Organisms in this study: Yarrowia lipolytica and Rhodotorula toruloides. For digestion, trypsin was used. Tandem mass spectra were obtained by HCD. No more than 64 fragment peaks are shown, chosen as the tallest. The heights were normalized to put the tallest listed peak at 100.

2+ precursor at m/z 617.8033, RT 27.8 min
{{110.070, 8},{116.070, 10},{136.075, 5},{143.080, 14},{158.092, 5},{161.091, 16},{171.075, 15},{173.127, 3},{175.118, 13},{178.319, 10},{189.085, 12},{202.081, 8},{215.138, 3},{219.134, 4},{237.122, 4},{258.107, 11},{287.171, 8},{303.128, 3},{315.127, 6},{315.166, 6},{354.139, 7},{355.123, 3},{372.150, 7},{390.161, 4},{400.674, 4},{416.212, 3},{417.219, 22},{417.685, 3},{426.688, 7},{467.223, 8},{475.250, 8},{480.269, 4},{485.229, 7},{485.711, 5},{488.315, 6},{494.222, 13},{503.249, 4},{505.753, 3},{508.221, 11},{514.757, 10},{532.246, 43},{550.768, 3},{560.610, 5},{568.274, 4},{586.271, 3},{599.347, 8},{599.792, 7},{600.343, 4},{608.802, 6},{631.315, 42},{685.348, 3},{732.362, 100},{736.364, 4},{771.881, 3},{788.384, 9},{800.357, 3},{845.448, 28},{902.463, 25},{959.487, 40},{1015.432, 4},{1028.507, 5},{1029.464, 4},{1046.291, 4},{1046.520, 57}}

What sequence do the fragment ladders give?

The precursor is at m/z 617.8033, its charge is 2+, and its neutral mass is 1233.592 Da.

The y series is read from the C-terminus and starts from water plus a proton (19.018):
y1 175.118: +156.100 = R
y? 417.219: +242.101 = possibly N + Q (order not shown)
y? 532.246: +115.027 = D
y? 631.315: +99.069 = V
y? 732.362: +101.047 = T
y? 845.448: +113.086 = L/I
y? 902.463: +57.015 = G
y? 959.487: +57.024 = G
y? 1046.520: +87.033 = S
The last y ion falls 188.08 short of MH+, which corresponds to possibly G + M, or S + T (order not shown)

Here is the b series, read from the N-terminus and starting from a proton (1.007):
b2 189.085: +188.078 = possibly G + M, or S + T (order not shown)
b? 390.161: +201.076 = possibly N + S (order not shown)
b? 503.249: +113.088 = L/I

Reading, N- to C-terminus: <gap 188.078>SGGLTVD<gap 242.101>R (unresolved stretches are given as masses). L is written for L/I.

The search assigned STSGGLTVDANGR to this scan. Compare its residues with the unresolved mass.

ST weighs 188.080, for the gap of 188.078.
ANG weighs 242.102, for the gap of 242.101.
Peptide mass: 1233.595 Da (calculated).

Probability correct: 99%
Annotated peaks: 732.362 (y7+) | 1046.520 (y11+) | 532.246 (y5+) | 631.315 (y6+) | 959.487 (y10+) | 845.448 (y8+) | 902.463 (y9+) | 417.219 (y4+) | 161.091 (a2+) | 171.075 (b2-H2O+) | 175.118 (y1+) | 189.085 (b2+) | 258.107 (b3-H2O+) | 514.757 (y11-H2O++) | 202.081 (int(SGG)) | 475.250 (a6+) | 485.229 (b6-H2O+) | 372.150 (b5-H2O+) | 608.802 (parent-H2O++) | 315.166 (int(SGGL)) | 315.127 (b4-H2O+) | 1028.507 (y11-H2O+) | 158.092 (y1-NH3+) | 503.249 (b6+) | 390.161 (b5+) | 685.348 (b8-H2O+) | 215.138 (int(LT)) | 303.128 (int(TSGG))